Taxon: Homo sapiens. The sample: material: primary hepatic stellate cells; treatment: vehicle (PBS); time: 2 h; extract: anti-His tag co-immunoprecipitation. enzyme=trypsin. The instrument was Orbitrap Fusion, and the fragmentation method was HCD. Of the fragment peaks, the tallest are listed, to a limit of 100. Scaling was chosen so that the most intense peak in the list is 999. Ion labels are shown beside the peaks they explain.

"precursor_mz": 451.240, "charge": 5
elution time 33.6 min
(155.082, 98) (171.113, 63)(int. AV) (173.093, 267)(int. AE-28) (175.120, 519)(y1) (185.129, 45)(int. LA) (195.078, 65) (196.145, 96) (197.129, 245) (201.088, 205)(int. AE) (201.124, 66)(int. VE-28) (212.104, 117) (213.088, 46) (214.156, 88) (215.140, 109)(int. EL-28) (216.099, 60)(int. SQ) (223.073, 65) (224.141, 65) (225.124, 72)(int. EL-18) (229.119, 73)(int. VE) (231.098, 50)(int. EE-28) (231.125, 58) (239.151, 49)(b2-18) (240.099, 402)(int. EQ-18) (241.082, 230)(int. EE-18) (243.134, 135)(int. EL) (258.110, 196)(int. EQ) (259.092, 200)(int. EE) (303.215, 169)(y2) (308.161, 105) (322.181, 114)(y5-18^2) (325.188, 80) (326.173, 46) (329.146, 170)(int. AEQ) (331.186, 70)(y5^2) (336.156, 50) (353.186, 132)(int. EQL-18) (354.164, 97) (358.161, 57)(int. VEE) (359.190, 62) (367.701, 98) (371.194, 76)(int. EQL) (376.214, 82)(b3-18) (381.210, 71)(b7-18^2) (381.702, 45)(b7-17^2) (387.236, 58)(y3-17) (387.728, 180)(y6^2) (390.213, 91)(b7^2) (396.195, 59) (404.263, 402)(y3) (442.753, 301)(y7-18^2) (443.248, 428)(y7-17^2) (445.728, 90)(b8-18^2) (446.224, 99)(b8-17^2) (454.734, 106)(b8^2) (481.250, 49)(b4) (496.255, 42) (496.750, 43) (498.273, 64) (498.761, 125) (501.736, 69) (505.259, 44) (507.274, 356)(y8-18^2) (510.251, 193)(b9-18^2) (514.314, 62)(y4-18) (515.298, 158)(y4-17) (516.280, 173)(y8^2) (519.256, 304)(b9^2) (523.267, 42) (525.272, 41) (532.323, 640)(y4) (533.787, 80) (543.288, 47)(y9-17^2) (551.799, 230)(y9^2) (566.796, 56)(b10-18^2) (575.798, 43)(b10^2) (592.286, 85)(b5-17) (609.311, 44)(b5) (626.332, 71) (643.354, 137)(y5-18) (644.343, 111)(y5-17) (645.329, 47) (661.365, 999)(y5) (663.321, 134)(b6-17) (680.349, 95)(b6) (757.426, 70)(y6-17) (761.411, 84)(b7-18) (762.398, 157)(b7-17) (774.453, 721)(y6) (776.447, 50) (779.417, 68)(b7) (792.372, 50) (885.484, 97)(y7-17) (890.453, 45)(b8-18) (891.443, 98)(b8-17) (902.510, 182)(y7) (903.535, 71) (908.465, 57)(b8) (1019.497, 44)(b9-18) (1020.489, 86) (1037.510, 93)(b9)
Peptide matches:
1) QKHSQAVEELAEQLEQTKR, probability 99%
Modified residues: none; Elemental formula: C94H158N30O34; Theoretical neutral mass: 2251.1557 Da; Explained intensity: 82%; Protein: Myosin-9 (MYH9, P35579); Location: 1192-1210; Protein's organism: Homo sapiens; Precursor neutral mass: 2251.164 Da; Order not fixed by the main ion series: Q1-S4